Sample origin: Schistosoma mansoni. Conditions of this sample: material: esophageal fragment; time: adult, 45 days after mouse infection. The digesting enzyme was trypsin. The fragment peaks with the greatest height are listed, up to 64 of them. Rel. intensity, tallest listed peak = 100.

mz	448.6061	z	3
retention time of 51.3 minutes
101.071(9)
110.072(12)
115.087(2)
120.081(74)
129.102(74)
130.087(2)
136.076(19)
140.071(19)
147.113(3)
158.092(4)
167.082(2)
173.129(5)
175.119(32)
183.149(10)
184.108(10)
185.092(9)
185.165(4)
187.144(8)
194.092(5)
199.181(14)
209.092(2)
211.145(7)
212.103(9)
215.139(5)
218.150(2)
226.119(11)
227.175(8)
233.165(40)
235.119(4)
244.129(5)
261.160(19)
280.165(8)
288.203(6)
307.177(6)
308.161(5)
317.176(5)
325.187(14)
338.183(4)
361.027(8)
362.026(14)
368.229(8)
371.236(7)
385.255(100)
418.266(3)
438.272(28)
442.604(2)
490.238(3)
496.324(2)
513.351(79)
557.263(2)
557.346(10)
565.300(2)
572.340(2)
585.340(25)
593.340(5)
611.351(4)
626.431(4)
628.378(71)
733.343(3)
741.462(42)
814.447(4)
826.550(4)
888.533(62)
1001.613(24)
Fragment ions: 385.255 [y3]; 513.351 [y4]; 120.081 [immonium F]; 628.378 [y5]; 888.533 [y7]; 741.462 [y6]; 233.165 [int LF-CO]; 175.119 [y1]; 438.272 [b4-H2O]; 1001.613 [y8]; 261.160 [int LF]; 199.181 [int LL-CO]; 325.187 [b3-H2O]; 183.149 [int PI-CO]; 212.103 [b2-H2O]; 101.071 [a1]; 187.144 [int TL-CO]; 368.229 [y3-NH3]; 227.175 [int LL]; 211.145 [int PI]; 371.236 [y6++]; 288.203 [y2]; 215.139 [int TL]; 244.129 [int DK]; 611.351 [y5-NH3]; 158.092 [y1-NH3]; 496.324 [y4-NH3]; 442.604 [precursor-H2O+++]
Interpretation: QTLLFLDKPIR
How sure: 99%
Modifications: none
Molecular formula: C63H106N16O16
Calculated mass: 1342.7973 Da
Precursor mass error: -0.6 ppm
Intensity explained: 70%
Cleavages seen: 8 of 10
Protein's organism: Schistosoma mansoni
Order taken from the database: Q1-L3